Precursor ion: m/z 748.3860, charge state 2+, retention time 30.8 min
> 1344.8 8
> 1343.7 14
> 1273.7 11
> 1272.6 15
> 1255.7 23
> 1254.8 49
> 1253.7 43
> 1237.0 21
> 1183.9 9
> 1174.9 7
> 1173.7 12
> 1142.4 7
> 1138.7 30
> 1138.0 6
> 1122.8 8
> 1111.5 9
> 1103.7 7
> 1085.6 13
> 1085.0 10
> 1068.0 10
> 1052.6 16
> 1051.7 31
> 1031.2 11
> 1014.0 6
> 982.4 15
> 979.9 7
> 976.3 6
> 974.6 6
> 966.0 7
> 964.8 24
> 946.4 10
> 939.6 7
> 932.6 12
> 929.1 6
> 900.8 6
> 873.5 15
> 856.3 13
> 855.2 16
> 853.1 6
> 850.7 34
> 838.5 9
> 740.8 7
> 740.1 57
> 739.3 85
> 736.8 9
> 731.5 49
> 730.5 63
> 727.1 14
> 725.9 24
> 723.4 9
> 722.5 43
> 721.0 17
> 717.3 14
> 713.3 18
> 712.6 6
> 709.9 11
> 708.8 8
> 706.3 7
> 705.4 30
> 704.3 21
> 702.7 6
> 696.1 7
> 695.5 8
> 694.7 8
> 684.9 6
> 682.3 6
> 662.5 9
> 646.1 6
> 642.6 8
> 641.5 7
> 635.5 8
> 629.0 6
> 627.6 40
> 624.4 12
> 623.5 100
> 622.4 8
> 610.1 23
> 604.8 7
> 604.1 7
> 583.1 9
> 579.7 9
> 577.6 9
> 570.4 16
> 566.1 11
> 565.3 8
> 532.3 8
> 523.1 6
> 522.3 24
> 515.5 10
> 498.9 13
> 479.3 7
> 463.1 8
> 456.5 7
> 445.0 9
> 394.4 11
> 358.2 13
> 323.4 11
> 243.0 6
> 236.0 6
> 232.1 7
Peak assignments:
323.4	y3 +VAK(+6)
394.4	y4 +A
522.3	y5 +Q
623.5	y6 +T
722.5	y7 +V
850.7	y8 +Q
964.8	y9 +N
1051.7	y10 +S
1138.7	y11 +S
1253.7	y12 +D
627.6	y12++
358.2	b3 +LED
532.3	b5 +SS
873.5	b8 +NQV
974.6	b9 +T
1173.7	b11 +QA
1272.6	b12 +V
1343.7	b13 +A
1085.6	b10-NH3
1254.8	b12-H2O
739.3	precursor-H2O++
523.1	y5 isotope
624.4	y6 isotope
723.4	y7 isotope
1052.6	y10 isotope
1273.7	b12 isotope
1344.8	b13 isotope
Potential peptides:
* LEDSSNQVTQAVAK(+6) | very high
Molecular formula: C55[13C]6H104N18O25
Calculated monoisotopic mass: 1494.7621 Da
Explained intensity: 44%
Backbone bonds with an ion: 12 of 13
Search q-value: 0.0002
Source protein: Utrophin (Utrn, E9Q6R7)
Location: 628-641

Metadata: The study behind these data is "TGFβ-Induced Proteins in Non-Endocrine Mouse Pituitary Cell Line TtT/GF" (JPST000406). This sample is of Mus musculus origin. Recorded for this sample: strain: TtT/GF; material: cultured cells; silac mix: vehicle (light) and TGFβ (heavy); fraction: fraction 2. Digestion enzyme: trypsin. The peptides were measured on LTQ Orbitrap. Expect fragment mass errors of up to 0.5 m/z.